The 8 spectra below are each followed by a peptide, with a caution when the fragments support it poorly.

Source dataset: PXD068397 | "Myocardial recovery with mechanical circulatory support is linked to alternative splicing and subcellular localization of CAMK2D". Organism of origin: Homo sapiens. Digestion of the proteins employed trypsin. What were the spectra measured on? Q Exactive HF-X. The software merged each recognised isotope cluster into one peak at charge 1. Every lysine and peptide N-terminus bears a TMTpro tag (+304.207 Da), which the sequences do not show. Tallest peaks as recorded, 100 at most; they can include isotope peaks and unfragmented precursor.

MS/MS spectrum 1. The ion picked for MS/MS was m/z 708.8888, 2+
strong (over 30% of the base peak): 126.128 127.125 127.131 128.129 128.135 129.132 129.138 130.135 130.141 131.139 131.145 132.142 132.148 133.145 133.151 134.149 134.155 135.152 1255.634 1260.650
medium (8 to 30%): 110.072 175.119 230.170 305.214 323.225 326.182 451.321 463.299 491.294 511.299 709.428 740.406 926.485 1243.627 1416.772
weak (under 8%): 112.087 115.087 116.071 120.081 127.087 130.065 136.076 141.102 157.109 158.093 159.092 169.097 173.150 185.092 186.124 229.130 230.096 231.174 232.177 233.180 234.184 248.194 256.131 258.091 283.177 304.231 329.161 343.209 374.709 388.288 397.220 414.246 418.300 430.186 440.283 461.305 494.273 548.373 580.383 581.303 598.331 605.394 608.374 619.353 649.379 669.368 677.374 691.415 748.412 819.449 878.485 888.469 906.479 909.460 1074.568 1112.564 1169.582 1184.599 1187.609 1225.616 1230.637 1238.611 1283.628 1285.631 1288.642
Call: WWAASPAPAR - secure
Calculated monoisotopic mass: 1415.7635 Da
Intensity explained: 75%
Bond coverage: 8 of 9
Organism: Homo sapiens
Neutral mass: 1415.763 Da
Interpreted peaks: 175.119 [y1]; 343.209 [y3]; 414.246 [y4]; 511.299 [y5]; 598.331 [y6]; 669.368 [y7]; 740.406 [y8]; 926.485 [y9]; 491.294 [b1]; 677.374 [b2]; 748.412 [b3]; 819.449 [b4]; 906.479 [b5]; 1074.568 [b7]; 157.109 [y1-H2O]; 158.093 [y1-NH3]; 229.130 [y2-NH3]; 326.182 [y3-NH3]; 397.220 [y4-NH3]; 494.273 [y5-NH3]; 581.303 [y6-NH3]; 909.460 [y9-NH3]; 888.469 [b5-H2O]; 463.299 [a1]; 649.379 [a2]; 878.485 [a5]; 1416.772 [parent]; 256.131 [internal ASP]; 329.161 [internal WAA]; 112.087 [Imm-R-NH3]; 159.092 [Imm-W]; 305.214 [cleaved tag]; 126.128 [reporter]; 127.125 [reporter]; 127.131 [reporter]; 128.129 [reporter]; 128.135 [reporter]; 129.132 [reporter]; 129.138 [reporter]; 130.135 [reporter]; 130.141 [reporter]; 131.139 [reporter]; 131.145 [reporter]; 132.142 [reporter]; 132.148 [reporter]; 133.145 [reporter]; 133.151 [reporter]; 134.149 [reporter]; 134.155 [reporter]; 135.152 [reporter]

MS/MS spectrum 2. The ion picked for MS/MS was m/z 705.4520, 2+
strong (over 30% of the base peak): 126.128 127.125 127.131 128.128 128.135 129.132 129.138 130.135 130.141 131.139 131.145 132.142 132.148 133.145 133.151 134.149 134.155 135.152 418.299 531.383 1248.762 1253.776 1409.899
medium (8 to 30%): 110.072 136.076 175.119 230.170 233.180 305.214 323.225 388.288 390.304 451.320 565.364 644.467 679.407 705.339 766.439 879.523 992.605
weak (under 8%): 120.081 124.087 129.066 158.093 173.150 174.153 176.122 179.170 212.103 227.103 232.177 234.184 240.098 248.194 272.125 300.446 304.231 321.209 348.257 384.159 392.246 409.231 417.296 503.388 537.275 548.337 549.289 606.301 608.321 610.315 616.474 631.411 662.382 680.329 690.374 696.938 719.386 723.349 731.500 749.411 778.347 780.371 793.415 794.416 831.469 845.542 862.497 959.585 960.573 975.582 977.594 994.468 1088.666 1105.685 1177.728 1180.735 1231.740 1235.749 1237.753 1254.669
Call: LIISNNK - favoured / LLLSNNK - outside chance / LILSNNK - outside chance
These differ only by I and L, which have the same mass.
Neutral mass: 1408.889 Da
Interpreted peaks for the first candidate: 451.320 [y1]; 565.364 [y2]; 679.407 [y3]; 766.439 [y4]; 879.523 [y5]; 992.605 [y6]; 418.299 [b1]; 531.383 [b2]; 644.467 [b3]; 731.500 [b4]; 845.542 [b5]; 959.585 [b6]; 548.337 [y2-NH3]; 662.382 [y3-NH3]; 749.411 [y4-NH3]; 862.497 [y5-NH3]; 975.582 [y6-NH3]; 390.304 [a1]; 503.388 [a2]; 616.474 [a3]; 696.938 [parent-NH3²⁺]; 1409.899 [parent]; 305.214 [cleaved tag]; 126.128 [reporter]; 127.125 [reporter]; 127.131 [reporter]; 128.128 [reporter]; 128.135 [reporter]; 129.132 [reporter]; 129.138 [reporter]; 130.135 [reporter]; 130.141 [reporter]; 131.139 [reporter]; 131.145 [reporter]; 132.142 [reporter]; 132.148 [reporter]; 133.145 [reporter]; 133.151 [reporter]; 134.149 [reporter]; 134.155 [reporter]; 135.152 [reporter]

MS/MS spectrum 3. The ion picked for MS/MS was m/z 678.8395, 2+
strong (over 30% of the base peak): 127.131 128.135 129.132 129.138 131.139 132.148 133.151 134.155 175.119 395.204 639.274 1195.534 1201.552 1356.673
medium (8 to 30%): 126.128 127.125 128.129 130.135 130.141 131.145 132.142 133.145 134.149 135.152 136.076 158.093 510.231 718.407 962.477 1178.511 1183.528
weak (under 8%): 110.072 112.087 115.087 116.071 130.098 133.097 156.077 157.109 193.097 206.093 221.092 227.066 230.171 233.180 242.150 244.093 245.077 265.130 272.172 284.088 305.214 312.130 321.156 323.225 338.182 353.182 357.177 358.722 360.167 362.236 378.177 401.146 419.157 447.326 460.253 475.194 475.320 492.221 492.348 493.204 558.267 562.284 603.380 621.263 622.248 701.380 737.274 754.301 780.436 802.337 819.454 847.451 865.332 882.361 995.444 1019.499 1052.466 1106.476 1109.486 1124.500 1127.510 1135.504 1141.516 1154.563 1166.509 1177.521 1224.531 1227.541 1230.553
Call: GLQDEDGYR - secure
Calculated monoisotopic mass: 1355.6642 Da
Intensity explained: 79%
Bond coverage: 8 of 8
Neutral mass: 1355.664 Da
Interpreted peaks: 175.119 [y1]; 338.182 [y2]; 395.204 [y3]; 510.231 [y4]; 639.274 [y5]; 754.301 [y6]; 882.361 [y7]; 995.444 [y8]; 362.236 [b1]; 475.320 [b2]; 603.380 [b3]; 718.407 [b4]; 847.451 [b5]; 962.477 [b6]; 1019.499 [b7]; 157.109 [y1-H2O]; 158.093 [y1-NH3]; 321.156 [y2-NH3]; 378.177 [y3-NH3]; 492.221 [y4-H2O]; 493.204 [y4-NH3]; 621.263 [y5-H2O]; 622.248 [y5-NH3]; 737.274 [y6-NH3]; 865.332 [y7-NH3]; 701.380 [b4-NH3]; 447.326 [a2]; 819.454 [a5]; 1356.673 [parent]; 193.097 [internal GY-CO]; 221.092 [internal GY]; 227.066 [internal DE-H2O]; 242.150 [internal LQ]; 244.093 [internal QD]; 245.077 [internal DE]; 357.177 [internal LQD]; 112.087 [Imm-R-NH3]; 136.076 [Imm-Y]; 305.214 [cleaved tag]; 126.128 [reporter]; 127.125 [reporter]; 127.131 [reporter]; 128.129 [reporter]; 128.135 [reporter]; 129.132 [reporter]; 129.138 [reporter]; 130.135 [reporter]; 130.141 [reporter]; 131.139 [reporter]; 131.145 [reporter]; 132.142 [reporter]; 132.148 [reporter]; 133.145 [reporter]; 133.151 [reporter]; 134.149 [reporter]; 134.155 [reporter]; 135.152 [reporter]

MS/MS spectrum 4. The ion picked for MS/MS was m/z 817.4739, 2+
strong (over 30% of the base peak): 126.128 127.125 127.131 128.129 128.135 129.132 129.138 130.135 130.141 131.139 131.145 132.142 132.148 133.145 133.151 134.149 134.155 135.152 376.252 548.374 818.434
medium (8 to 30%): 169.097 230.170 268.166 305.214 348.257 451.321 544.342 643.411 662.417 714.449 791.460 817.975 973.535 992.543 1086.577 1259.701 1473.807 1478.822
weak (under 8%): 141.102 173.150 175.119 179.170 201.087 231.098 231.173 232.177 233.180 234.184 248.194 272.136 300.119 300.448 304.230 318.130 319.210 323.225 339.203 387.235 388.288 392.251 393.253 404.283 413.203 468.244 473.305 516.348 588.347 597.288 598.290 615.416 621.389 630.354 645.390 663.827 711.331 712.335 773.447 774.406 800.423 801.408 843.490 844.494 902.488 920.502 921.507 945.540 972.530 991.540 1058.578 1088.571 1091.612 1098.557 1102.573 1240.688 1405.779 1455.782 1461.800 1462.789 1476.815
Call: APAVAEENPK - secure
Calculated monoisotopic mass: 1632.9332 Da
Intensity explained: 84%
Bond coverage: 9 of 9
Organism: Homo sapiens
Neutral mass: 1632.933 Da
Interpreted peaks: 451.321 [y1]; 548.374 [y2]; 662.417 [y3]; 791.460 [y4]; 920.502 [y5]; 991.540 [y6]; 376.252 [b1]; 473.305 [b2]; 544.342 [b3]; 643.411 [b4]; 714.449 [b5]; 843.490 [b6]; 972.530 [b7]; 1086.577 [b8]; 645.390 [y3-NH3]; 773.447 [y4-H2O]; 902.488 [y5-H2O]; 973.535 [y6-H2O]; 1240.688 [y9-H2O]; 348.257 [a1]; 516.348 [a3]; 615.416 [a4]; 1058.578 [a8]; 141.102 [internal PA-CO]; 169.097 [internal PA]; 201.087 [internal AE]; 268.166 [internal PAV]; 339.203 [internal PAVA]; 468.244 [internal PAVAE]; 597.288 [internal PAVAEE]; 305.214 [cleaved tag]; 126.128 [reporter]; 127.125 [reporter]; 127.131 [reporter]; 128.129 [reporter]; 128.135 [reporter]; 129.132 [reporter]; 129.138 [reporter]; 130.135 [reporter]; 130.141 [reporter]; 131.139 [reporter]; 131.145 [reporter]; 132.142 [reporter]; 132.148 [reporter]; 133.145 [reporter]; 133.151 [reporter]; 134.149 [reporter]; 134.155 [reporter]; 135.152 [reporter]; 921.507 [y5 isotope]

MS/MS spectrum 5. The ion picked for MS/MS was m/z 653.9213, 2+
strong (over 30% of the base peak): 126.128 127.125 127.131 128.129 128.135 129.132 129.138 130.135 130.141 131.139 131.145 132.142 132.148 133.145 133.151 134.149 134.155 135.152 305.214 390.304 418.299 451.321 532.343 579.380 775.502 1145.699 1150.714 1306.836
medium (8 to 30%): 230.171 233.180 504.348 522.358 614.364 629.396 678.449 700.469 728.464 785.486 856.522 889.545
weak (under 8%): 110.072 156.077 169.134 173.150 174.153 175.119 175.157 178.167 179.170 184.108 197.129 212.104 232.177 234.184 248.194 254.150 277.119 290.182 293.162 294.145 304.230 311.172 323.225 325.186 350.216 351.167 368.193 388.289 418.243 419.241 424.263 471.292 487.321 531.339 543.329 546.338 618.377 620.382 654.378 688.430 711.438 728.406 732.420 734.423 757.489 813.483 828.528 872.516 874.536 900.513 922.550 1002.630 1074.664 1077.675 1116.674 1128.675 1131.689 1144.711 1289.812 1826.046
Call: LNPVGAK - secure
Calculated monoisotopic mass: 1305.8266 Da
Intensity explained: 88%
Bond coverage: 6 of 6
Organism: Homo sapiens
Neutral mass: 1305.828 Da
Interpreted peaks: 451.321 [y1]; 522.358 [y2]; 579.380 [y3]; 678.449 [y4]; 775.502 [y5]; 889.545 [y6]; 418.299 [b1]; 532.343 [b2]; 629.396 [b3]; 728.464 [b4]; 785.486 [b5]; 856.522 [b6]; 872.516 [y6-NH3]; 711.438 [b4-NH3]; 390.304 [a1]; 504.348 [a2]; 700.469 [a4]; 757.489 [a5]; 828.528 [a6]; 1306.836 [parent]; 169.134 [internal PV-CO]; 184.108 [internal NP-CO]; 197.129 [internal PV]; 212.104 [internal NP]; 254.150 [internal PVG]; 311.172 [internal NPV]; 325.186 [internal PVGA]; 368.193 [internal NPVG]; 305.214 [cleaved tag]; 126.128 [reporter]; 127.125 [reporter]; 127.131 [reporter]; 128.129 [reporter]; 128.135 [reporter]; 129.132 [reporter]; 129.138 [reporter]; 130.135 [reporter]; 130.141 [reporter]; 131.139 [reporter]; 131.145 [reporter]; 132.142 [reporter]; 132.148 [reporter]; 133.145 [reporter]; 133.151 [reporter]; 134.149 [reporter]; 134.155 [reporter]; 135.152 [reporter]

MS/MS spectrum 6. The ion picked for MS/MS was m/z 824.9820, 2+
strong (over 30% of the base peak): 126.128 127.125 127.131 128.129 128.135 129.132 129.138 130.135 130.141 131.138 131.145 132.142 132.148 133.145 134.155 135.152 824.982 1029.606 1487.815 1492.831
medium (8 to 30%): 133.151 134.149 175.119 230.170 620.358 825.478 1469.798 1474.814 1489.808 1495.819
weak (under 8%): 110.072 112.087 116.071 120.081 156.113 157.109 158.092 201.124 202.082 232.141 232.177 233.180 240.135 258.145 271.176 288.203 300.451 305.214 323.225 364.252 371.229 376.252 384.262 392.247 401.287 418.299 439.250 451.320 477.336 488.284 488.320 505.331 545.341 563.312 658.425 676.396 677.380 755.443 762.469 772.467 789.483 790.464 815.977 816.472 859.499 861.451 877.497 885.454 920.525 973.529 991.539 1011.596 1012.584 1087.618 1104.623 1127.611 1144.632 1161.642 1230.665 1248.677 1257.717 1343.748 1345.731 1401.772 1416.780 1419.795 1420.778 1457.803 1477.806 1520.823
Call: SLDGISNIGSIIR - secure
Calculated monoisotopic mass: 1647.9480 Da
Intensity explained: 78%
Bond coverage: 12 of 12
Organism: Homo sapiens
Neutral mass: 1647.949 Da
Interpreted peaks: 175.119 [y1]; 288.203 [y2]; 401.287 [y3]; 488.320 [y4]; 545.341 [y5]; 658.425 [y6]; 772.467 [y7]; 859.499 [y8]; 1029.606 [y10]; 1144.632 [y11]; 1257.717 [y12]; 392.247 [b1]; 505.331 [b2]; 620.358 [b3]; 677.380 [b4]; 790.464 [b5]; 877.497 [b6]; 991.539 [b7]; 1104.623 [b8]; 1161.642 [b9]; 1248.677 [b10]; 157.109 [y1-H2O]; 158.092 [y1-NH3]; 271.176 [y2-NH3]; 384.262 [y3-NH3]; 755.443 [y7-NH3]; 1011.596 [y10-H2O]; 1012.584 [y10-NH3]; 1127.611 [y11-NH3]; 973.529 [b7-H2O]; 1230.665 [b10-H2O]; 1343.748 [b11-H2O]; 364.252 [a1]; 477.336 [a2]; 762.469 [a5]; 815.977 [parent-H2O²⁺]; 824.982 [parent²⁺]; 201.124 [internal IS]; 202.082 [internal SN]; 240.135 [internal GIS-H2O]; 258.145 [internal GIS]; 371.229 [internal IGSI]; 112.087 [Imm-R-NH3]; 305.214 [cleaved tag]; 126.128 [reporter]; 127.125 [reporter]; 127.131 [reporter]; 128.129 [reporter]; 128.135 [reporter]; 129.132 [reporter]; 129.138 [reporter]; 130.135 [reporter]; 130.141 [reporter]; 131.138 [reporter]; 131.145 [reporter]; 132.142 [reporter]; 132.148 [reporter]; 133.145 [reporter]; 133.151 [reporter]; 134.149 [reporter]; 134.155 [reporter]; 135.152 [reporter]; 816.472 [parent-H2O²⁺ isotope]; 825.478 [parent²⁺ isotope]

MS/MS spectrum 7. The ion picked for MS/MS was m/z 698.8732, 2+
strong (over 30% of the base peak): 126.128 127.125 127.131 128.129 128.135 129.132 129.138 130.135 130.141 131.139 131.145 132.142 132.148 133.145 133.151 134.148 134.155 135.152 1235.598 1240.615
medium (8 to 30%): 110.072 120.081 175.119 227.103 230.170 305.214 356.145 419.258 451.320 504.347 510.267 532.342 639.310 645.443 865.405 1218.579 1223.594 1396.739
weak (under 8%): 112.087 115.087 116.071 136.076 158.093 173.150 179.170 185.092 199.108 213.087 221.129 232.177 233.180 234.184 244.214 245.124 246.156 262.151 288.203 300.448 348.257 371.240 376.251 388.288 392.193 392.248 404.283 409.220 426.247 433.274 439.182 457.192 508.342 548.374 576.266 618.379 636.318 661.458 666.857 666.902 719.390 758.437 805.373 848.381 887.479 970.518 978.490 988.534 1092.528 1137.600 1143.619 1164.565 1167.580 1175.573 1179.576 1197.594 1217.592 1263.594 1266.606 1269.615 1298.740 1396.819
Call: NLPEETFSR - secure
Calculated monoisotopic mass: 1395.7319 Da
Intensity explained: 82%
Bond coverage: 7 of 8
Organism: Homo sapiens
Neutral mass: 1395.732 Da
Interpreted peaks: 175.119 [y1]; 262.151 [y2]; 409.220 [y3]; 510.267 [y4]; 639.310 [y5]; 865.405 [y7]; 978.490 [y8]; 419.258 [b1]; 532.342 [b2]; 758.437 [b4]; 887.479 [b5]; 988.534 [b6]; 158.093 [y1-NH3]; 245.124 [y2-NH3]; 392.193 [y3-NH3]; 848.381 [y7-NH3]; 970.518 [b6-H2O]; 504.347 [a2]; 1396.739 [parent]; 356.145 [internal PEE]; 457.192 [internal PEET]; 112.087 [Imm-R-NH3]; 120.081 [Imm-F]; 305.214 [cleaved tag]; 126.128 [reporter]; 127.125 [reporter]; 127.131 [reporter]; 128.129 [reporter]; 128.135 [reporter]; 129.132 [reporter]; 129.138 [reporter]; 130.135 [reporter]; 130.141 [reporter]; 131.139 [reporter]; 131.145 [reporter]; 132.142 [reporter]; 132.148 [reporter]; 133.145 [reporter]; 133.151 [reporter]; 134.148 [reporter]; 134.155 [reporter]; 135.152 [reporter]

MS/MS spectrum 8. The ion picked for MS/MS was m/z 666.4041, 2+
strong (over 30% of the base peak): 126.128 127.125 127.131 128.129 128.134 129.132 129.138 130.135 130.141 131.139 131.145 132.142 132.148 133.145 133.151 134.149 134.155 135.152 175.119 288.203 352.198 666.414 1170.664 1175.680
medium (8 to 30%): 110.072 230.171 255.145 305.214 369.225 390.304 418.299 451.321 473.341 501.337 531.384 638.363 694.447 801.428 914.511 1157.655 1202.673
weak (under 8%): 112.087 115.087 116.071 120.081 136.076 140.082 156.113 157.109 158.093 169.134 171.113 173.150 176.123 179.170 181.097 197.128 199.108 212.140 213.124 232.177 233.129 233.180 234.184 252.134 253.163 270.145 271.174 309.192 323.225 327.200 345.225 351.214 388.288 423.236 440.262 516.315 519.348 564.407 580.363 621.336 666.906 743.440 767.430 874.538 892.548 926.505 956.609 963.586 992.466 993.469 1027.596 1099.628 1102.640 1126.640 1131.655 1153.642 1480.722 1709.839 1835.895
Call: IIYPTAPPR - secure
Calculated monoisotopic mass: 1330.7934 Da
Intensity explained: 73%
Bond coverage: 6 of 8
Organism: Homo sapiens
Neutral mass: 1330.794 Da
Interpreted peaks: 175.119 [y1]; 369.225 [y3]; 440.262 [y4]; 638.363 [y6]; 801.428 [y7]; 914.511 [y8]; 418.299 [b1]; 531.384 [b2]; 694.447 [b3]; 892.548 [b5]; 963.586 [b6]; 157.109 [y1-H2O]; 158.093 [y1-NH3]; 255.145 [y2-NH3]; 351.214 [y3-H2O]; 352.198 [y3-NH3]; 423.236 [y4-NH3]; 621.336 [y6-NH3]; 874.538 [b5-H2O]; 390.304 [a1]; 252.134 [internal PTA-H2O]; 270.145 [internal PTA]; 112.087 [Imm-R-NH3]; 136.076 [Imm-Y]; 305.214 [cleaved tag]; 126.128 [reporter]; 127.125 [reporter]; 127.131 [reporter]; 128.129 [reporter]; 128.134 [reporter]; 129.132 [reporter]; 129.138 [reporter]; 130.135 [reporter]; 130.141 [reporter]; 131.139 [reporter]; 131.145 [reporter]; 132.142 [reporter]; 132.148 [reporter]; 133.145 [reporter]; 133.151 [reporter]; 134.149 [reporter]; 134.155 [reporter]; 135.152 [reporter]; 176.123 [y1 isotope]